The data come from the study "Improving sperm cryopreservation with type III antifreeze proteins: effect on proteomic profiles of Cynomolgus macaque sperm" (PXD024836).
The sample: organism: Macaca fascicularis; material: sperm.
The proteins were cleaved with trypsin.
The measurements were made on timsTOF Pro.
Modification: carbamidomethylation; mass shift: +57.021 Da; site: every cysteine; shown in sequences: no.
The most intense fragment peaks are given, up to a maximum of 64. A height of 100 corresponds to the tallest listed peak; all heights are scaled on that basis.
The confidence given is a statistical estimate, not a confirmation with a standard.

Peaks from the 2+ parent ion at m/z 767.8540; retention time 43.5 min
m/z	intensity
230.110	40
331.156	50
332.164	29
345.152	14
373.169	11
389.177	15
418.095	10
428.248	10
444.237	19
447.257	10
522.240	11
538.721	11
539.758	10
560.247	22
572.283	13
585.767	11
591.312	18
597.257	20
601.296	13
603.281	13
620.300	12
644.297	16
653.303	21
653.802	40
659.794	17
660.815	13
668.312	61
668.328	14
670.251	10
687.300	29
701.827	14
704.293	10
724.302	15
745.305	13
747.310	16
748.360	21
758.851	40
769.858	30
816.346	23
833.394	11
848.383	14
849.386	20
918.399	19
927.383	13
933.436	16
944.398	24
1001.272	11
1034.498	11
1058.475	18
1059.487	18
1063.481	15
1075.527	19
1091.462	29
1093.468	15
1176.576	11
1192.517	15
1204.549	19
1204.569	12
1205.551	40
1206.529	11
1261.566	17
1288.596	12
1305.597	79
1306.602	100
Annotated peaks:
| m/z | ion |
|---|---|
| 230.110 | y2 +PN |
| 331.156 | y3 +T |
| 444.237 | y4 +L |
| 591.312 | y5 +F |
| 373.169 | b3 +DKE |
| 687.300 | b5 +WQ |
| 816.346 | b6 +E |
| 944.398 | b7 +Q |
| 1091.462 | b8 +F |
| 1204.569 | b9 +L |
| 1305.597 | b10 +T |
| 653.303 | b10^2 |
| 701.827 | b11^2 +P |
| 927.383 | b7-NH3 |
| 1288.596 | b10-NH3 |
| 644.297 | b10-H2O^2 |
| 758.851 | precursor-H2O^2 |
| 1306.602 | b10 M+1 |
Candidates, best first:
  DKEWQEQFLTPN 0.99
Chemical formula: C69H99N17O23
Error: -10.8 ppm
Matched intensity: 41%
Bond coverage: 8 of 11
Precursor neutral mass: 1533.693 Da
Cleavage: one end was not made by the enzyme